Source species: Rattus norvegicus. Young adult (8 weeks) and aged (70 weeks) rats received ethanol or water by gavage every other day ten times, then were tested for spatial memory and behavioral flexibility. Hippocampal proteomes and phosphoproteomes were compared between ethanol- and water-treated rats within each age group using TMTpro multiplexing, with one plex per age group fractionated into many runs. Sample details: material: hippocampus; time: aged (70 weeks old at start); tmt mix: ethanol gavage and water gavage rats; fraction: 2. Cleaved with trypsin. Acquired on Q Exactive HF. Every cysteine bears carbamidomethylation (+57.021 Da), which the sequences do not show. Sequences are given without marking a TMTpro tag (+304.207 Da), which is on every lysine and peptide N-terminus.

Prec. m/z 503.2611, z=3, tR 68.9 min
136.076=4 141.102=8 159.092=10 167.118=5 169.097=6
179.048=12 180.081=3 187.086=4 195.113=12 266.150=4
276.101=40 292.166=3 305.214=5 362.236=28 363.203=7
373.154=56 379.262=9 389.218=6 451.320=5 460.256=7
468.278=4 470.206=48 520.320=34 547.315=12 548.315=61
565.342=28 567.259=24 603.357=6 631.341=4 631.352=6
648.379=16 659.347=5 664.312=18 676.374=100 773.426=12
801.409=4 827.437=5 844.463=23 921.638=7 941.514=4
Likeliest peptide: GWQPAPPPPPC
How sure: 99%
Precursor error: +0.0 ppm
Bonds covered: 10 of 10
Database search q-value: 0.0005
Protein: Cholesterol 24-hydroxylase (Cyp46a1_predicted, A6KBG0)
Organism: Rattus norvegicus
Neutral mass: 1506.761 Da
Stretches of unproven order: none
Matched peaks:
136.076=4(?) 141.102=8(PA-CO internal) 159.092=10(immonium W) 167.118=5(PP-CO internal) 169.097=6(PA internal)
179.048=12(y1) 180.081=3(?) 187.086=4(?) 195.113=12(PP internal) 266.150=4(PAP internal)
276.101=40(y2) 292.166=3(PPP internal) 305.214=5(cleaved tag) 362.236=28(b1) 363.203=7(PAPP internal)
373.154=56(y3) 379.262=9(?) 389.218=6(PPPP internal) 451.320=5(?) 460.256=7(PAPPP internal)
468.278=4(?) 470.206=48(y4) 520.320=34(a2) 547.315=12(?) 548.315=61(b2)
565.342=28(?) 567.259=24(y5) 603.357=6(?) 631.341=4(?) 631.352=6(?)
648.379=16(a3) 659.347=5(b3-NH3) 664.312=18(y6) 676.374=100(b3) 773.426=12(b4)
801.409=4(?) 827.437=5(b5-NH3) 844.463=23(b5) 921.638=7(?) 941.514=4(b6)